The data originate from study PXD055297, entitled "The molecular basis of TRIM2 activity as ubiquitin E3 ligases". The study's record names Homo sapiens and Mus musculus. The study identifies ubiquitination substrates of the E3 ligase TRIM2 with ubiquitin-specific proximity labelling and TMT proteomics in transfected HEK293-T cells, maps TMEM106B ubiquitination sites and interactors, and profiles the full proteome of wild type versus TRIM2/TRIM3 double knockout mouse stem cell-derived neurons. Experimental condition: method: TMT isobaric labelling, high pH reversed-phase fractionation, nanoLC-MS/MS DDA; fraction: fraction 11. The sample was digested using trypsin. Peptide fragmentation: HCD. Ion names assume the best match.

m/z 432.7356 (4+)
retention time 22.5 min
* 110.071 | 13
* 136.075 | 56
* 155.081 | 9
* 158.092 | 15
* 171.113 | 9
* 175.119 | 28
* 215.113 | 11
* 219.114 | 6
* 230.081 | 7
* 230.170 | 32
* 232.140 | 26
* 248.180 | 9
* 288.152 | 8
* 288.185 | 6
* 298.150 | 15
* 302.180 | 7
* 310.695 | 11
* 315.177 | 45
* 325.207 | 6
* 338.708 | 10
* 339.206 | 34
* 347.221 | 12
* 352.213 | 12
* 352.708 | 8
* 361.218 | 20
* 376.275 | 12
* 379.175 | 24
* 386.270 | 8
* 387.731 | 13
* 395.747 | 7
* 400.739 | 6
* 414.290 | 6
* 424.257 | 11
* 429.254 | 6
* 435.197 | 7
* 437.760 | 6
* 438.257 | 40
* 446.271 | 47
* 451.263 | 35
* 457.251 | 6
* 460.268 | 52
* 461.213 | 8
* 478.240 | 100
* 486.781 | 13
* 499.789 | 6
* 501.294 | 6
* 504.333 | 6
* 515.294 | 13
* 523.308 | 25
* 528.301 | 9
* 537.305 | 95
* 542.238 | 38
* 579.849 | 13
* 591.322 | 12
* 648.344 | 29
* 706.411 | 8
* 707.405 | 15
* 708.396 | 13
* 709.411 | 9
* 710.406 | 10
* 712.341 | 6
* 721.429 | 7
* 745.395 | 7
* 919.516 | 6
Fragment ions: 478.240 y4-CH4SO, 537.305 b8^2, 136.075 imm(Y), 460.268 b6^2, 315.177 y3-CH4SO, 542.238 y4, 451.263 b6-H2O^2, 230.170 tag ion, 648.344 y6-CH4SO, 175.119 y1, 232.140 y2, 379.175 y3, 361.218 b4^2, 158.092 y1-NH3, 110.071 imm(H), 352.213 b4-H2O^2, 591.322 y5-CH4SO, 310.695 b3^2, 215.113 y2-NH3, 155.081 int(PG), 528.301 b8-H2O^2, 171.113 int(GI), 352.708 b4-NH3^2, 386.270 b1, 302.180 b3-NH3^2, 745.395 y7-CH4SO, 721.429 b4, 712.341 y6, 499.789 b7-H2O^2, 400.739 b5-H2O^2
Peptide candidates: {"[+229.1629]-RPHTPTPGIYM[+15.9949]GR": "99%"}
Mods: a TMT 6/10/11-plex tag on the N-terminus and oxidation on M11
Chemical formula: C73[13C]4H123N22[15N]O20S
Error: -0.4 ppm
Bond coverage: 10 of 12
Protein: Transformer-2 protein homolog beta (TRA2B, P62995)
Taxon: Homo sapiens
Residues the ladder does not order: P2-H3, P5-T6